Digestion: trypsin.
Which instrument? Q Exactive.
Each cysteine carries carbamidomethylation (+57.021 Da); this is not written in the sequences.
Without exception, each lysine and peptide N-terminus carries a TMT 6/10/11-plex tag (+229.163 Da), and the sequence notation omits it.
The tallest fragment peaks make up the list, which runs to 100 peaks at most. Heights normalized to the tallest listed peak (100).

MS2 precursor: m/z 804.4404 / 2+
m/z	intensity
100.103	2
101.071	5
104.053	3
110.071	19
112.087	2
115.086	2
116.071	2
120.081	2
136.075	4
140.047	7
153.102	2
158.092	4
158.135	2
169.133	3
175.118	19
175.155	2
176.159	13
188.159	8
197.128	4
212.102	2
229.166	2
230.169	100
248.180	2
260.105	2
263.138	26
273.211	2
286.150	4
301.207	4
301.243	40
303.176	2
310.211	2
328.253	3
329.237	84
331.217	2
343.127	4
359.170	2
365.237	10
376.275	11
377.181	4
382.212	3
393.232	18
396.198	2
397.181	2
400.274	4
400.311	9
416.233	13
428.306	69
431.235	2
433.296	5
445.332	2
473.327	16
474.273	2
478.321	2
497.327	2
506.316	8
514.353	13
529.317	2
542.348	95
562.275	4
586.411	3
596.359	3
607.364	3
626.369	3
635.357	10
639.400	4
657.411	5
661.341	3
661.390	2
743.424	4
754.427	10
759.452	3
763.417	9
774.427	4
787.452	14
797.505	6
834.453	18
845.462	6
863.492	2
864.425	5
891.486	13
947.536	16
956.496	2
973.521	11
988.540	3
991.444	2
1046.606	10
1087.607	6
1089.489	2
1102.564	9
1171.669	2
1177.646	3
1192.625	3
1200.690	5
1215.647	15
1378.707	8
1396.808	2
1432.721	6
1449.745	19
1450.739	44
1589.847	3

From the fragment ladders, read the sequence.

Neutral mass 1606.866 Da (precursor m/z 804.4404, 2+).

y series read C-terminus first; origin at water plus a proton (19.018):
y1 175.118: +156.100 = R
y2 303.176: +128.058 = Q
y3 431.235: +128.059 = Q
y4 562.275: +131.040 = M
y5 661.341: +99.066 = V
y6 774.427: +113.086 = L/I
y7 845.462: +71.035 = A
y8 973.521: +128.059 = Q
y9 1102.564: +129.043 = E
y10 1215.647: +113.083 = L/I
Subtracting the last y ion from MH+: 392.23 = Y with the terminal +229.16

b series, reading in from the N-terminus, initial value a proton (1.007):
b1 393.232: +392.225 = Y with the terminal +229.16
b2 506.316: +113.084 = L/I
b3 635.357: +129.041 = E
b4 763.417: +128.060 = Q
b5 834.453: +71.036 = A
b6 947.536: +113.083 = L/I
b7 1046.606: +99.070 = V
b8 1177.646: +131.040 = M
MH+ minus water minus the last b ion: 412.22 = a gap that this step does not resolve

The matching peptide is YLEQALVMQQR; 1606.870 Da is its calculated mass. The mass differences alone cannot distinguish L from I.

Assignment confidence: 0.99
Ions assigned: 101.071 imm(Q), 104.053 imm(M), 112.087 imm(R-NH3), 136.075 imm(Y), 158.092 y1-NH3, 175.118 y1, 230.169 cleaved tag, 286.150 y2-NH3, 303.176 y2, 365.237 a1, 393.232 b1, 431.235 y3, 478.321 a2, 506.316 b2, 562.275 y4, 607.364 a3, 635.357 b3, 661.341 y5, 763.417 b4, 774.427 y6, 834.453 b5, 845.462 y7, 947.536 b6, 956.496 y8-NH3, 973.521 y8, 1046.606 b7, 1102.564 y9, 1177.646 b8, 1215.647 y10